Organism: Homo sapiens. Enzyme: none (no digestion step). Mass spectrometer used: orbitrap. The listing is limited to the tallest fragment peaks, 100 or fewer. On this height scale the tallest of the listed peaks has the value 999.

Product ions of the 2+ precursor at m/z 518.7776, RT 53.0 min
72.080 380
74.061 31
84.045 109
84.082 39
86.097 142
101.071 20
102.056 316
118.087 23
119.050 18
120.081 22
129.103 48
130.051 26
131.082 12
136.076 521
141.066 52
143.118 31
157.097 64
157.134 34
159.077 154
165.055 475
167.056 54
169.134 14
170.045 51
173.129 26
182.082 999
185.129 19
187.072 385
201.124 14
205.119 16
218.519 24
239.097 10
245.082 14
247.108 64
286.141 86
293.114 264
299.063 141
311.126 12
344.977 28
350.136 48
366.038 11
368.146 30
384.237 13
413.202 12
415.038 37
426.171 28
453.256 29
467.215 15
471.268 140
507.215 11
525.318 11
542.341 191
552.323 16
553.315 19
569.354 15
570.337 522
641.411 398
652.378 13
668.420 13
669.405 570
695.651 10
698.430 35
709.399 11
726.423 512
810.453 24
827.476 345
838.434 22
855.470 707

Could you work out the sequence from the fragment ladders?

Precursor record: m/z 518.7776 | charge 2+ | neutral mass 1035.541 Da.

The y series is read from the C-terminus and starts from water plus a proton (19.018):
y1 182.082: +163.064 = Y
y2 311.126: +129.044 = E
y3 368.146: +57.020 = G
y4 467.215: +99.069 = V
How far from the last y ion to MH+? 569.33 = a gap, left open

Starting from a proton (1.007), the b series reads from the N-terminus:
b(n) 384.237: +383.230 = a gap, left open
b(n) 471.268: +87.031 = S
b(n) 570.337: +99.069 = V
b(n) 669.405: +99.068 = V
b(n) 726.423: +57.018 = G
b(n) 855.470: +129.047 = E
Delta mass, final b ion to full peptide (MH+ minus water): 163.07 = Y

Partial sequence: [383.230 Da]SVVGEY.

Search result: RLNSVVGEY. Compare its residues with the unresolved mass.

383.230: RLN, 383.228 by calculation
Whole peptide: calculated 1035.535 Da, measured 1035.541.

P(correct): 0.99
Assigned peaks: y1 at 182.082 | y2 at 311.126 | y3 at 368.146 | y4 at 467.215 | b3 at 384.237 | b4 at 471.268 | b5 at 570.337 | b6 at 669.405 | b7 at 726.423 | b8 at 855.470 | y2-H2O at 293.114 | y3-H2O at 350.136 | b4-H2O at 453.256 | b5-H2O at 552.323 | b5-NH3 at 553.315 | b6-NH3 at 652.378 | b7-NH3 at 709.399 | a5 at 542.341 | a6 at 641.411 | a7 at 698.430 | a8 at 827.476 | internal-VG-CO at 129.103 | internal-VG at 157.097 | internal-GE-CO at 159.077 | internal-GE at 187.072 | internal-VGE at 286.141 | imm. V at 72.080 | imm. E-H2O at 84.045 | imm. L/I at 86.097 | imm. E at 102.056 | imm. Y at 136.076